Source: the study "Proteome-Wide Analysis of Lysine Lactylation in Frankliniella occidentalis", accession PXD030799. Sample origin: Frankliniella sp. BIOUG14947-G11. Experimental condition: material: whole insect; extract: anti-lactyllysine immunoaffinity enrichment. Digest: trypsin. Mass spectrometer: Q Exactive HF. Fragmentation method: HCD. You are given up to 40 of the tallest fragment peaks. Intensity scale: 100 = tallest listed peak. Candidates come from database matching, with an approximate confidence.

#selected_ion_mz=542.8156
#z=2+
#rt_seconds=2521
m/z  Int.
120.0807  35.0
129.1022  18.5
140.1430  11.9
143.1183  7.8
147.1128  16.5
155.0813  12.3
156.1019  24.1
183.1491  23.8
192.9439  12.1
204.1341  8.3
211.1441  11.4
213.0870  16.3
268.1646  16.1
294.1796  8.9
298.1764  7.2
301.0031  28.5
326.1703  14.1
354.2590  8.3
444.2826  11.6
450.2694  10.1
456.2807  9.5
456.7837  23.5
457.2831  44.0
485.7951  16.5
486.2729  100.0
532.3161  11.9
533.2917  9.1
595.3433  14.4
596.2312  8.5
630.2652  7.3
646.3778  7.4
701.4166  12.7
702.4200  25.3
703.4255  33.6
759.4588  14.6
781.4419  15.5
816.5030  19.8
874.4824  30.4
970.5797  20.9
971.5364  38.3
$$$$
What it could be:
  IPDLIK(+72.02)EGK [high, 90%]
Theoretical neutral mass: 1083.6176 Da
Precursor error: -0.9 ppm
Explained intensity: 39%
From protein: Large ribosomal subunit protein P2 (LOC113213871, A0A6J1T7K4)
Residues: 51-59
Order taken from the database: K6-E7
Peak assignments: 147.1128 [y1]; 204.1341 [y2]; 533.2917 [y4]; 646.3778 [y5]; 759.4588 [y6]; 874.4824 [y7]; 971.5364 [y8]; 486.2729 [y8++]; 211.1441 [b2]; 326.1703 [b3]; 129.1022 [y1-H2O]; 183.1491 [a2]; 298.1764 [a3]